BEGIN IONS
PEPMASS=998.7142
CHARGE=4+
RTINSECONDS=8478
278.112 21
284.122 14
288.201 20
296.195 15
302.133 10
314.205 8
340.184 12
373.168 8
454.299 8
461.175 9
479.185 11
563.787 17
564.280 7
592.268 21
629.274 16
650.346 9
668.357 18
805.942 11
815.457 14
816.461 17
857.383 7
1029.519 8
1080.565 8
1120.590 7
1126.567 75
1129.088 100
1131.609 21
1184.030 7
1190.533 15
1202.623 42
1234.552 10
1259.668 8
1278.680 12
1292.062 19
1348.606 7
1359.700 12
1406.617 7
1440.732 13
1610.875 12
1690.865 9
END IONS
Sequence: ETAAPVVPELSSDIDTSNFDDIEEDRGEEETFPIPK
Probability: 0.60
Fragment annotation: [(454.299, "y4"), (1184.030, "y20^2+"), (1234.552, "y21^2+"), (1292.062, "y22^2+"), (1348.606, "y23^2+"), (302.133, "b3"), (373.168, "b4"), (668.357, "b7"), (284.122, "b3-H2O"), (650.346, "b7-H2O")]

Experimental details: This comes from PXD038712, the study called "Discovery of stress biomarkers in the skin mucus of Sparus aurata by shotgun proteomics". This one is from Sparus aurata. Digestion of the proteins employed trypsin. The instrument used was Q Exactive.